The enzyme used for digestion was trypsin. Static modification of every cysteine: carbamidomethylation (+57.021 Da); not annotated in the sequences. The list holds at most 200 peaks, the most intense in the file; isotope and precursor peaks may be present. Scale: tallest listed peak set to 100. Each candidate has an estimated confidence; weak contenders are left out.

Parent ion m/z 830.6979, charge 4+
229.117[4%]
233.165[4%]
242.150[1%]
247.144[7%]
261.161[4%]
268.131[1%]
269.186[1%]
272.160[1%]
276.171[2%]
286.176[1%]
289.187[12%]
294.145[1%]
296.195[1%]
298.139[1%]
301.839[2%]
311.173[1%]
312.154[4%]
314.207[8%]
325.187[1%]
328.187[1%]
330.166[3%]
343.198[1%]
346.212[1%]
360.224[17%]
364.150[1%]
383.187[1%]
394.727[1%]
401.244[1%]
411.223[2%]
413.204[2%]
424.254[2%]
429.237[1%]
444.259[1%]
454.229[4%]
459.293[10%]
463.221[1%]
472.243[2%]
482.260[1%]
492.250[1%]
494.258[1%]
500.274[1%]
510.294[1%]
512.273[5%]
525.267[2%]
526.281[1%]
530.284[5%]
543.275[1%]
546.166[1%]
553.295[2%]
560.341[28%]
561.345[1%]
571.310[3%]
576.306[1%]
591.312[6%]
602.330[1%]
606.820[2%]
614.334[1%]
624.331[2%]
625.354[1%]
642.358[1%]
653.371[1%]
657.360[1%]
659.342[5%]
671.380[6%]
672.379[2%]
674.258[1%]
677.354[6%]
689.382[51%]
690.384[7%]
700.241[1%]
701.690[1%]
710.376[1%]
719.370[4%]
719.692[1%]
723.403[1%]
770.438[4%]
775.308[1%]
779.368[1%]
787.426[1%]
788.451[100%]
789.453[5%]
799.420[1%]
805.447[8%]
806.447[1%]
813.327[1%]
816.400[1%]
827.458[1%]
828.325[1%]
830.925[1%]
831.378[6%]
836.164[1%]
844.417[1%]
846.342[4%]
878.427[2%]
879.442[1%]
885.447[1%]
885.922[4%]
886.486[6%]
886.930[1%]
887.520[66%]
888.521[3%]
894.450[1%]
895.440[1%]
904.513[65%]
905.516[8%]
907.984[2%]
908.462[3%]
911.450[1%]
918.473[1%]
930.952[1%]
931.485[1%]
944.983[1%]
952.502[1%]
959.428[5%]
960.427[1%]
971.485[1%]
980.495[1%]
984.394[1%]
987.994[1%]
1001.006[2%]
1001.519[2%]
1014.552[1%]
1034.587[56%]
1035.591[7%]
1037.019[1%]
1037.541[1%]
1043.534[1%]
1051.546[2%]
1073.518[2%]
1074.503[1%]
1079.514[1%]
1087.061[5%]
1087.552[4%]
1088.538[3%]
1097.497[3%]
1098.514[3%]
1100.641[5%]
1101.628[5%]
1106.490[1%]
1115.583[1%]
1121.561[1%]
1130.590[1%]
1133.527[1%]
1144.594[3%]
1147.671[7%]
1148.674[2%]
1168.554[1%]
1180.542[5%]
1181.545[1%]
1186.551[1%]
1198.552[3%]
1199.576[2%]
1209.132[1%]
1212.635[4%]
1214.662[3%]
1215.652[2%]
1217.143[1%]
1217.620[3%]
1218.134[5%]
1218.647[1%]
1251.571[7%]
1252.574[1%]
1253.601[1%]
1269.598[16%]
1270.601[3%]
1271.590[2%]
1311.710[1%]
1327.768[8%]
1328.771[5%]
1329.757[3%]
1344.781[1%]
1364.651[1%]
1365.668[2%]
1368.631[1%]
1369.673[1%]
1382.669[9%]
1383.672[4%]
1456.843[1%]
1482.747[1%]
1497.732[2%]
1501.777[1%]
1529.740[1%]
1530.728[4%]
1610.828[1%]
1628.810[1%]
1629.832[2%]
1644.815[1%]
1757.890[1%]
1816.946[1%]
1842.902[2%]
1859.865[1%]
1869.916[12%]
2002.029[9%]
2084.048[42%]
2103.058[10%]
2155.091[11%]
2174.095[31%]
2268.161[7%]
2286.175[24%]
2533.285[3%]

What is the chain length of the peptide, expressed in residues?
31 residues in total.

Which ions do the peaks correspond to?
229.117,int VE
233.165,int LF-CO
242.150,int VAA
247.144,int FV
261.161,int LF
272.160,y3-NH3
276.171,int FK
286.176,int TAL
289.187,y3
296.195,b3-H2O
311.173,int PVN
312.154,int VET-H2O
314.207,b3
328.187,int VVE
330.166,int VET
343.198,y4-NH3
346.212,int FVV
360.224,y4
364.150,int SEF
394.727,y8++
401.244,b4
424.254,int PVNL
429.237,int LVSE
444.259,y9++
459.293,y5
463.221,int VSEF
492.250,int SEFK
512.273,b5-H2O
530.284,b5
560.341,y6
561.345,y6 isotope
659.342,b6-H2O
671.380,y7-H2O
672.379,y7-H2O isotope
677.354,b6
689.382,y7
690.384,y7 isotope
770.438,y8-H2O
787.426,b7-H2O
788.451,y8
789.453,y8 isotope
805.447,b7
806.447,b7 isotope
887.520,y9
888.521,y9 isotope
904.513,b8
905.516,b8 isotope
907.984,b16++
987.994,y19-H2O++
1001.006,b18++
1034.587,y10
1035.591,y10 isotope
1051.546,b19++
1087.061,b20++
1100.641,b10
1147.671,y11
1148.674,y11 isotope
1214.662,b11
1217.143,b22++
1327.768,b12
1328.771,b12 isotope
2084.048,b19-H2O
2155.091,b20-H2O
2268.161,b21-H2O
2286.175,b21

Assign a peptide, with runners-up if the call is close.
TLVSEFKVPVNLKDEDGETALFVVETVAAAK (confidence 99%)

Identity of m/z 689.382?
mz=689.382; ion=y7; description=the last 7 residues (ETVAAAK), charge 1+

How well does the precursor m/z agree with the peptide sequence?
m/z (calc) = 830.6972; error = +0.8 ppm.

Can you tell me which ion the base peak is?
It is y8 at m/z 788.451: the last 8 residues (VETVAAAK), charge 1+.